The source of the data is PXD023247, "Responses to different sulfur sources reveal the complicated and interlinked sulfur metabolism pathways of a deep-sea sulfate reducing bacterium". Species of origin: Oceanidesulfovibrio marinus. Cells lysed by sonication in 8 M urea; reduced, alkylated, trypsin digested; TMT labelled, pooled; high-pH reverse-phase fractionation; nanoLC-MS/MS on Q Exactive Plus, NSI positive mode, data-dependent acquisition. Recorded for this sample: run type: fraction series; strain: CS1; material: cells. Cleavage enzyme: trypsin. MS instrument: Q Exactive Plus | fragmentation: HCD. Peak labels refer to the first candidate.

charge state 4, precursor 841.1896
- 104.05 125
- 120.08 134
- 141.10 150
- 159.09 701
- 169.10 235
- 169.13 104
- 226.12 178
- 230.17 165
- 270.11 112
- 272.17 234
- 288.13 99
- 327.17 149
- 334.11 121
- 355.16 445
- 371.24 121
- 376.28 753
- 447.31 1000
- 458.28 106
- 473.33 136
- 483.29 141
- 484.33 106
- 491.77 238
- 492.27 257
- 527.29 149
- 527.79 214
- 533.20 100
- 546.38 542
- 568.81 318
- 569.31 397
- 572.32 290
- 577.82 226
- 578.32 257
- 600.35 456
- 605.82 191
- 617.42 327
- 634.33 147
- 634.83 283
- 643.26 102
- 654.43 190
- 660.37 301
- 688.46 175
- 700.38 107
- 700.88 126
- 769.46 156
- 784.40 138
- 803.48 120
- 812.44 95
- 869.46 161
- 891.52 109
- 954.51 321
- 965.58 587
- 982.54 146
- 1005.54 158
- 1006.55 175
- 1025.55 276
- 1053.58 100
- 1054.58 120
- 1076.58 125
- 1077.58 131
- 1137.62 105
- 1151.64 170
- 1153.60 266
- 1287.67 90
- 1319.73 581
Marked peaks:
y2 +PR: 272.17
y3 +V: 371.24
y4 +L: 484.33
y6 +AV: 654.43
y7 +D: 769.46
y9 +PV: 965.58
y9++: 483.29
y11 +GE: 1151.64
y13 +PA: 1319.73
y13++: 660.37
b2 +[+229.1629]-ID: 458.28
b3 +N: 572.32
b5 +PD: 784.40
b7 +GL: 954.51
b8 +A: 1025.55
b9 +Q: 1153.60
int(PAG): 226.12
int(PDG): 270.11
int(GM[+15.9949]E): 334.11
int(PAGE): 355.16
Imm-M: 104.05
Imm-W: 159.09
tag ion: 230.17
Suggested sequence: [+229.1629]-IDNPDGLAQGM[+15.9949]EAVTWVPAGEPVDAVLVPR
Estimated confidence: 99%
Alternatives: none close
Mods: a TMT 6/10/11-plex tag on the N-terminus and oxidation on M11
Formula: C146[13C]4H238N37[15N]O47S
Backbone bonds with an ion: 14 of 29
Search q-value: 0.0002
Species: Oceanidesulfovibrio marinus
Order taken from the database: I1-D2, P4-D5, G6-L7, G10-V17, P18-A19, G20-E21, P22-V23, A25-V26, P29-R30